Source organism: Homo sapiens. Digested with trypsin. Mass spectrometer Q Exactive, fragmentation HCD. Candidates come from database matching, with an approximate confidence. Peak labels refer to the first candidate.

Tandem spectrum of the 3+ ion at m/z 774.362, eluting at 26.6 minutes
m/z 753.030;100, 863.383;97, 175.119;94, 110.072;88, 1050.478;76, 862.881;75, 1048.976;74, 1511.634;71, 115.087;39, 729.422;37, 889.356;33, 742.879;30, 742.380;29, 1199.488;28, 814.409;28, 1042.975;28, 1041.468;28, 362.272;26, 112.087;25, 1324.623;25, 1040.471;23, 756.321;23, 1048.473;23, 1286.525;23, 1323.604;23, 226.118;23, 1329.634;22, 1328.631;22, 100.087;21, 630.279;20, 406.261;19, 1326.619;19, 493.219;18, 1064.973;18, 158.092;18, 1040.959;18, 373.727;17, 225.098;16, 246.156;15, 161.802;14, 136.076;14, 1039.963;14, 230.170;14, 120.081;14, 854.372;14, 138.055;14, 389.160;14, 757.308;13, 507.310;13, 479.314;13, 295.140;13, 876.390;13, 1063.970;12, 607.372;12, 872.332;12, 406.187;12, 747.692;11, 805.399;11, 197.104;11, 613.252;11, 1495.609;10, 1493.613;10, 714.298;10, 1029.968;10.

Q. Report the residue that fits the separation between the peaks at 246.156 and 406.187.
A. Observed 160.031, residue mass 160.031, matched to cysteine (C) with carbamidomethylation.

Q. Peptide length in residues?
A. 17 residues.

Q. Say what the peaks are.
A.
* 110.07 = imm(H)
* 112.09 = imm(R-NH3)
* 120.08 = imm(F)
* 136.08 = imm(Y)
* 158.09 = y1-NH3
* 175.12 = y1
* 246.16 = y2
* 389.16 = y3-NH3
* 406.19 = y3
* 406.26 = b1
* 479.31 = a2
* 493.22 = y4
* 507.31 = b2
* 613.25 = y5-NH3
* 630.28 = y5
* 753.03 = prec-CH4SO+++
* 756.32 = y13++
* 757.31 = y7-NH3
* 872.33 = y8-NH3
* 889.36 = y8
* 1064.97 = b16-H2O++
* 1199.49 = y10
* 1286.53 = y11
* 1493.61 = y13-H2O
* 1511.63 = y13

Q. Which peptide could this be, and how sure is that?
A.
* (+304.21)-TTM(+15.99)RPQSFYDGSHSC(+57.02)AR: 99%

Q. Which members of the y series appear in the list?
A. y1, y2, y3, y4, y5, y8, y10, y11 and y13.